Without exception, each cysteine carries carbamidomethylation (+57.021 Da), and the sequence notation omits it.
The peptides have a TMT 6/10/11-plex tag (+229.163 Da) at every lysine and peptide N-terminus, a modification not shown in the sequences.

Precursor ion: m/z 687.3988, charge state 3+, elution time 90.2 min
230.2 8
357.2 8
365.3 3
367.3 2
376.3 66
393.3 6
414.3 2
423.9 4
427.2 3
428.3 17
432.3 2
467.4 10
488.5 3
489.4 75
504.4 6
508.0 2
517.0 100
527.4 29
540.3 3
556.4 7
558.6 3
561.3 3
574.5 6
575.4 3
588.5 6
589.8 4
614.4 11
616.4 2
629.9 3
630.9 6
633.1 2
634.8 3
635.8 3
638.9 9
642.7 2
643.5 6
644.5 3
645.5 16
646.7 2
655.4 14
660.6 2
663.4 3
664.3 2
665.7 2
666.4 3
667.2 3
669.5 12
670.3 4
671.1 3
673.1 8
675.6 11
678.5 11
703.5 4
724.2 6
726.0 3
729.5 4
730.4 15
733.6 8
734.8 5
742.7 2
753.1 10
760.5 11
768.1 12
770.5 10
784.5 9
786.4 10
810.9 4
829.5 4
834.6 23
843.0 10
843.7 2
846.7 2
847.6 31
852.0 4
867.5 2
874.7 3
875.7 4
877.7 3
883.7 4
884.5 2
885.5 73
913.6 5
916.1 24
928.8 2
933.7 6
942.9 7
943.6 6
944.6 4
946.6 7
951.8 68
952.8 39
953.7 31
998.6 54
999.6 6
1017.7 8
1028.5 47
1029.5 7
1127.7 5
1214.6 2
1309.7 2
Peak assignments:
y1 +K	376.3
y2 +K	733.6
y3 +I	846.7
y4 +S	933.7
y4++	467.4
y5++ +V	517.0
y6++ +D	574.5
y7++ +E	638.9
y8++ +E	703.5
y9++ +V	753.1
b1 +Y	393.3
b2 +Y	556.4
b3 +V	655.4
b4 +E	784.5
b5 +E	913.6
b6 +D	1028.5
b7 +V	1127.7
b8 +S	1214.6
b10++ +IK	843.0
a1	365.3
b6 isotope	1029.5
ID: YYVEEDVSIKK (prob. 0.99)
Modified residues: only the fixed ones; Monoisotopic mass: 2059.1810 Da; Intensity explained: 30%; Species: Homo sapiens; Order not fixed by the main ion series: none

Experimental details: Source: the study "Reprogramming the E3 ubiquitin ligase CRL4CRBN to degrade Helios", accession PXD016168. This one is from Homo sapiens. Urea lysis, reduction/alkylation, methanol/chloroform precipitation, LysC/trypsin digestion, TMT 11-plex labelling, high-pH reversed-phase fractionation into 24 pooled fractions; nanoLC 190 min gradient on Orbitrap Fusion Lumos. Recorded for this sample: run type: fraction series; strain: Jurkat; material: cells; health: T-cell acute lymphoblastic leukemia cell line; time: 4 hours; tmt channels: vehicle (DMSO) x3, ALV1 1 µM, ALV2 1 µM; fraction: 8. Enzyme: trypsin. MS instrument: Orbitrap Fusion Lumos | fragmentation: CID. Fragment tolerance: 0.5 m/z.